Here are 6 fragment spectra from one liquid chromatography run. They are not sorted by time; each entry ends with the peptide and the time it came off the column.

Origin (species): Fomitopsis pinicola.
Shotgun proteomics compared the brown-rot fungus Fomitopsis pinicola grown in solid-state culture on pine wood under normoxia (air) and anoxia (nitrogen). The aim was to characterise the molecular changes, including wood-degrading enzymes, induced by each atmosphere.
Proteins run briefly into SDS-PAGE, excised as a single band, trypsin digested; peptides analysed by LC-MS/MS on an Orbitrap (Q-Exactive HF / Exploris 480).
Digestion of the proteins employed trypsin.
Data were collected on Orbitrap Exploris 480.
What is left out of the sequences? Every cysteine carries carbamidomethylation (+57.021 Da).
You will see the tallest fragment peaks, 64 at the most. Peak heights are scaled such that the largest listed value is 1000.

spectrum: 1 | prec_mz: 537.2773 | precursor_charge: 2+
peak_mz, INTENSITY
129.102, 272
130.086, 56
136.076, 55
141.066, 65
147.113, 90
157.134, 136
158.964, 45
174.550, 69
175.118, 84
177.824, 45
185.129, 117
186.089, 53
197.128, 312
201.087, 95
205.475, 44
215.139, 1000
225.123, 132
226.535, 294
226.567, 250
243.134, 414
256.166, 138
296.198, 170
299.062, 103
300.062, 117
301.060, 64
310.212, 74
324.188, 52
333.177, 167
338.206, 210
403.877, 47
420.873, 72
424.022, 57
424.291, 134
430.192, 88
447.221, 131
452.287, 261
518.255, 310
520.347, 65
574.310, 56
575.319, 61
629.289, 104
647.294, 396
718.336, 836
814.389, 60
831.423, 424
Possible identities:
1. ELLAEANGEK (99%)
Labelled peaks: [(129.102, "y_1-H2O"), (130.086, "y_1-NH3"), (147.113, "y_1"), (157.134, "internal-LA-CO"), (185.129, "internal-LA"), (186.089, "internal-AN"), (201.087, "internal-AE"), (215.139, "a_2"), (225.123, "b_2-H2O"), (243.134, "b_2"), (333.177, "y_3"), (338.206, "b_3-H2O"), (430.192, "y_4-NH3"), (447.221, "y_4"), (518.255, "y_5"), (629.289, "y_6-H2O"), (647.294, "y_6"), (718.336, "y_7"), (814.389, "y_8-NH3"), (831.423, "y_8")]
Eluted at 24.5 min

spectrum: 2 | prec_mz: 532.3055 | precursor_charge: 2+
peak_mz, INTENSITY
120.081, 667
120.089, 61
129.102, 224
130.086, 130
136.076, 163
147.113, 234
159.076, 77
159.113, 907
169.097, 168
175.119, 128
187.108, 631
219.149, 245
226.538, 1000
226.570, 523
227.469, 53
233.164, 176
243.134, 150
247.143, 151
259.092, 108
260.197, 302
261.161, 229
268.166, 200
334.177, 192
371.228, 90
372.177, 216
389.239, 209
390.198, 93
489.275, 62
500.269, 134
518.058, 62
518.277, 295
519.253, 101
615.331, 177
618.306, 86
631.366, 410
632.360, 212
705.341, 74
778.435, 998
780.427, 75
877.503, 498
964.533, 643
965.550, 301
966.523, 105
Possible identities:
1. VSVFLEELK (99%)
Labelled peaks: [(120.081, "immonium F"), (129.102, "y_1-H2O"), (130.086, "y_1-NH3"), (147.113, "y_1"), (159.113, "a_2"), (169.097, "b_2-H2O"), (187.108, "b_2"), (219.149, "internal-VF-CO"), (233.164, "internal-FL-CO"), (243.134, "internal-LE"), (247.143, "internal-VF"), (259.092, "internal-EE"), (260.197, "y_2"), (261.161, "internal-FL"), (268.166, "b_3-H2O"), (334.177, "internal-SVF"), (371.228, "y_3-H2O"), (372.177, "internal-LEE"), (389.239, "y_3"), (489.275, "internal-VFLE"), (500.269, "y_4-H2O"), (518.277, "y_4"), (631.366, "y_5"), (778.435, "y_6"), (877.503, "y_7"), (964.533, "y_8")]
Eluted at 67.8 min

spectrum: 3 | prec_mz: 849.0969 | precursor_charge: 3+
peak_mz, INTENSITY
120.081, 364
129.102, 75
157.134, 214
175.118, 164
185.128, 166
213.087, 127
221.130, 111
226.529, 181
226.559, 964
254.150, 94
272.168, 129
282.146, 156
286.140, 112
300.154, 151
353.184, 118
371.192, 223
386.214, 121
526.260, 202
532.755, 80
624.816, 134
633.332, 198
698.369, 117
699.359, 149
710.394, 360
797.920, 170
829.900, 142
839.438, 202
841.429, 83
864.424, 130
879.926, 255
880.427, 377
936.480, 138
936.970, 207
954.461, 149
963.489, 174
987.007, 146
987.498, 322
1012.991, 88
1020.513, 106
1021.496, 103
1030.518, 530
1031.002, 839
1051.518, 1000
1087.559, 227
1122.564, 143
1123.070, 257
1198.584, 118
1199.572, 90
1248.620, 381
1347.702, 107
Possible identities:
1. ALEDGHLGAVGLDVFPDEPQVNPR (98%)
Labelled peaks: [(120.081, "immonium F"), (157.134, "a_2"), (175.118, "y_1"), (185.128, "b_2"), (213.087, "internal-PD"), (272.168, "y_2"), (286.140, "internal-GLD"), (386.214, "y_3"), (526.260, "y_9^2+"), (624.816, "b_13^2+"), (710.394, "y_6"), (839.438, "y_7"), (841.429, "y_15^2+"), (864.424, "b_9"), (954.461, "y_8"), (963.489, "b_10"), (1020.513, "b_11"), (1030.518, "y_19^2+"), (1031.002, "b_20^2+"), (1051.518, "y_9"), (1198.584, "y_10"), (1248.620, "b_13"), (1347.702, "b_14")]
Eluted at 78.3 min

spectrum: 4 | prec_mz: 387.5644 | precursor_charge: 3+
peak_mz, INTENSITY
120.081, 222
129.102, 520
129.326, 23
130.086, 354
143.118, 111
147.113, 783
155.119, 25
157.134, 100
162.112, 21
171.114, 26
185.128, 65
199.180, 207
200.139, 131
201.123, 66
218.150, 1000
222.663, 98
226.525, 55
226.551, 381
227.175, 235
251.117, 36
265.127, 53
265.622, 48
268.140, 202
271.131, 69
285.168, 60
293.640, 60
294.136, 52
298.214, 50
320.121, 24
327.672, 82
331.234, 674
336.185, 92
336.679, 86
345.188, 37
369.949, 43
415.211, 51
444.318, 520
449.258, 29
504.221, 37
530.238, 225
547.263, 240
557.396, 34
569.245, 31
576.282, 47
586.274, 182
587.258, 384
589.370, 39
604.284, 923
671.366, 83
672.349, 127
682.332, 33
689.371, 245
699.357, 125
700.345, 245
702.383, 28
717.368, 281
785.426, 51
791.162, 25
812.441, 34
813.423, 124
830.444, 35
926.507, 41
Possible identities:
1. QRFDGIILAK (99%)
Labelled peaks: [(120.081, "immonium F"), (129.102, "y_1-H2O"), (130.086, "y_1-NH3"), (143.118, "internal-GI-CO"), (147.113, "y_1"), (157.134, "internal-LA-CO"), (171.114, "internal-GI"), (185.128, "internal-LA"), (199.180, "internal-II-CO"), (200.139, "y_2-H2O"), (201.123, "y_2-NH3"), (218.150, "y_2"), (222.663, "y_4^2+"), (227.175, "internal-II"), (265.127, "b_4-H2O^2+"), (265.622, "b_4-NH3^2+"), (268.140, "b_2-NH3"), (285.168, "b_2"), (293.640, "b_5-H2O^2+"), (294.136, "b_5-NH3^2+"), (298.214, "internal-ILA"), (331.234, "y_3"), (415.211, "b_3-NH3"), (444.318, "y_4"), (530.238, "b_4-NH3"), (547.263, "b_4"), (586.274, "b_5-H2O"), (587.258, "b_5-NH3"), (604.284, "b_5"), (689.371, "a_6"), (699.357, "b_6-H2O"), (700.345, "b_6-NH3"), (717.368, "b_6"), (812.441, "b_7-H2O"), (813.423, "b_7-NH3"), (926.507, "b_8-NH3")]
Eluted at 43.0 min

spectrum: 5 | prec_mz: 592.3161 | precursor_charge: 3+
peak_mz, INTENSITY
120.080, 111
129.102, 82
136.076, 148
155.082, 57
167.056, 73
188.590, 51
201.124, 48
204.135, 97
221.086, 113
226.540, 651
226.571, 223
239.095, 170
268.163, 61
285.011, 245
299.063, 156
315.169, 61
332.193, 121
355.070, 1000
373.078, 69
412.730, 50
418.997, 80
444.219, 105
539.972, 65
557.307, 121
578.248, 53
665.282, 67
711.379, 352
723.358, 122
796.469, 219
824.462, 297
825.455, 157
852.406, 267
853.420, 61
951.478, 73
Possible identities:
1. GRTEIPGLVEDYLQGK (99%)
Labelled peaks: [(129.102, "y_1-H2O"), (136.076, "immonium Y"), (204.135, "y_2"), (268.163, "internal-IPG"), (315.169, "y_3-NH3"), (332.193, "y_3"), (412.730, "b_8^2+"), (444.219, "b_4"), (557.307, "b_5"), (711.379, "b_7"), (723.358, "y_6"), (796.469, "a_8"), (824.462, "b_8"), (852.406, "y_7"), (951.478, "y_8")]
Eluted at 72.7 min

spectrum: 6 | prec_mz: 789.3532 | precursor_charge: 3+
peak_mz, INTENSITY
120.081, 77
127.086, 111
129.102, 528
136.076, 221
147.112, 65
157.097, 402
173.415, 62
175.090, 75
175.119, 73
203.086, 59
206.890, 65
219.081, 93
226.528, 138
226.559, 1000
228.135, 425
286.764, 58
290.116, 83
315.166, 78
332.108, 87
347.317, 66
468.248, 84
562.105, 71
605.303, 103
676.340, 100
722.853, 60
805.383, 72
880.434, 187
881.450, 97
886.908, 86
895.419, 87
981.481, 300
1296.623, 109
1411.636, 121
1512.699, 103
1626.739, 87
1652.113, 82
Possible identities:
1. GVAMSMYNTDDSITGFAHSSFK (99%)
Labelled peaks: [(120.081, "immonium F"), (129.102, "a_2"), (136.076, "immonium Y"), (147.112, "y_1"), (157.097, "b_2"), (175.090, "internal-AM-CO"), (203.086, "internal-AM"), (219.081, "internal-MS"), (228.135, "b_3"), (290.116, "internal-AMS"), (332.108, "internal-TDD"), (468.248, "y_4"), (605.303, "y_5"), (676.340, "y_6"), (880.434, "y_8"), (895.419, "y_16^2+"), (981.481, "y_9"), (1296.623, "y_12"), (1411.636, "y_13"), (1512.699, "y_14"), (1626.739, "y_15")]
Eluted at 70.3 min